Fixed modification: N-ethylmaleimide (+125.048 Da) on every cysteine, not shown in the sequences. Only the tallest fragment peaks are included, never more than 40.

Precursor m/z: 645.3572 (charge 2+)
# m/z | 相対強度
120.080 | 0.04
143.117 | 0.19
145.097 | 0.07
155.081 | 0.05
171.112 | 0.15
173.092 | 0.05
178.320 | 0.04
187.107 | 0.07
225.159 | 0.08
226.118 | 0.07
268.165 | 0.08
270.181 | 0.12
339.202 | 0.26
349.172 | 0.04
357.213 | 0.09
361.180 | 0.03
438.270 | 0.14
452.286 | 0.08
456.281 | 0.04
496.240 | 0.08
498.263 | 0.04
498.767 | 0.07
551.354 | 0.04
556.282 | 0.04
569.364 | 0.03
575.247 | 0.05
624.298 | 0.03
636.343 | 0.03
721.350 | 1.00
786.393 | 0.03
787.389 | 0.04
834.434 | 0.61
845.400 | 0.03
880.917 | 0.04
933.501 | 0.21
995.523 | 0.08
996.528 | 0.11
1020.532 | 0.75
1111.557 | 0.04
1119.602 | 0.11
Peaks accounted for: 120.080 [F immonium], 143.117 [a2], 171.112 [b2], 187.107 [internal VS], 226.118 [internal PQ], 270.181 [b3], 339.202 [b4-18], 349.172 [y3], 357.213 [b4], 361.180 [y6^2], 438.270 [b5-18], 456.281 [b5], 496.240 [y4], 551.354 [b6-18], 569.364 [b6], 575.247 [internal PQFSD], 624.298 [y5], 721.350 [y6], 834.434 [y7], 933.501 [y8], 1020.532 [y9], 1119.602 [y10]
Candidate peptides:
#1 GLVSVLPQFSDK | 0.99
Calculated monoisotopic mass: 1288.7027 Da
Backbone bonds with an ion: 8 of 11
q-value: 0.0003
Observed mass: 1288.700 Da
Residues whose order the peaks leave open: G1-L2, S10-K12

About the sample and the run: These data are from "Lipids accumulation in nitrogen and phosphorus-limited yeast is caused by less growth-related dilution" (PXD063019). The study's record names Yarrowia lipolytica and Rhodotorula toruloides. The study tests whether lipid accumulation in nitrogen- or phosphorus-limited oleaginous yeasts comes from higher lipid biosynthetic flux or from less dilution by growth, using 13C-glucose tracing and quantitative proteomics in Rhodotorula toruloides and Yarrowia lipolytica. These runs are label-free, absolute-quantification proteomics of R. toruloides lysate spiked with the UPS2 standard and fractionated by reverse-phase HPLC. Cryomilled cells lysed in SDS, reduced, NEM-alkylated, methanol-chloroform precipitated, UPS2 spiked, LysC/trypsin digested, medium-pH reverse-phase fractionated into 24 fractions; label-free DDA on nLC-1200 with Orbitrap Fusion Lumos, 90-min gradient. The sample: strain: IFO0880; material: cells; method: label-free data-dependent acquisition, Orbitrap Fusion Lumos. The peptides result from digestion with trypsin. Fragmentation by HCD.